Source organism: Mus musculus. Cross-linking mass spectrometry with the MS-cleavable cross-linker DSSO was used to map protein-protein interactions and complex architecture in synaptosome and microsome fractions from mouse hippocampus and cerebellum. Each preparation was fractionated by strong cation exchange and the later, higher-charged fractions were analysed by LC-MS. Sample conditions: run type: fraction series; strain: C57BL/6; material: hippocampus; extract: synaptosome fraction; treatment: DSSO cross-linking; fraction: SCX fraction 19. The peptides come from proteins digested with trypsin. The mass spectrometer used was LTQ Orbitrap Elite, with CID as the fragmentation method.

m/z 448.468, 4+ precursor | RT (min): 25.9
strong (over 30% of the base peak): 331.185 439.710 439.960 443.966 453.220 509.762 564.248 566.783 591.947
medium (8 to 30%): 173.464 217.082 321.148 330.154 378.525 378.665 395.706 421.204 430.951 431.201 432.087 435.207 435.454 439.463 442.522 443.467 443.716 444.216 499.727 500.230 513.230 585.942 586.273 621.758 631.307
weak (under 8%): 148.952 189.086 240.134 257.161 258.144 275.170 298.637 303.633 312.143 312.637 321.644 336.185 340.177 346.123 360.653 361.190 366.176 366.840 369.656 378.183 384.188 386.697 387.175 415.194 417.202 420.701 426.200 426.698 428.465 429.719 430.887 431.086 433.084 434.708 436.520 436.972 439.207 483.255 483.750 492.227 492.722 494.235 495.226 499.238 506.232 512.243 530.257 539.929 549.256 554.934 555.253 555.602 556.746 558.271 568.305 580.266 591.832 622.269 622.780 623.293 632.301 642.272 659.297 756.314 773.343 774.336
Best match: QKGSEENLDETREQK
Certainty: very strong
Also possible: none found
Elemental formula: C71H119N23O31; Share of listed intensity explained: 45%; Bond coverage: 9 of 14; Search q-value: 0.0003; Protein match: Alpha-adducin (Add1, Q9QYC0); Protein's organism: Mus musculus; Measured neutral mass: 1789.843 Da; Order taken from the database: G3-E5, T11-E13, Q14-K15
Annotation: {"189.086": "internal-SE-CO", "217.082": "internal-SE", "240.134": "b2-NH3", "257.161": "b2", "258.144": "y2-NH3", "275.170": "y2", "321.148": "b6-H2O++", "321.644": "b6-NH3++", "330.154": "b6++", "331.185": "y5++", "340.177": "y8+++", "346.123": "internal-SEE", "378.665": "b7-NH3++", "384.188": "b4-NH3", "386.697": "y6-H2O++", "387.175": "b7++", "395.706": "y6++", "421.204": "y10+++", "434.708": "b8-H2O++", "435.207": "b8-NH3++", "443.716": "b8++", "443.966": "precursor-H2O++++", "444.216": "precursor-NH3++++", "453.220": "y7++", "492.227": "b9-H2O++", "492.722": "b9-NH3++", "506.232": "b13+++", "509.762": "y8++", "512.243": "y13+++", "513.230": "b5-NH3", "530.257": "b5", "554.934": "y14+++", "556.746": "b10-H2O++", "558.271": "y9-NH3++", "566.783": "y9++", "631.307": "y10++", "642.272": "b6-NH3", "659.297": "b6", "756.314": "b7-NH3", "773.343": "b7"}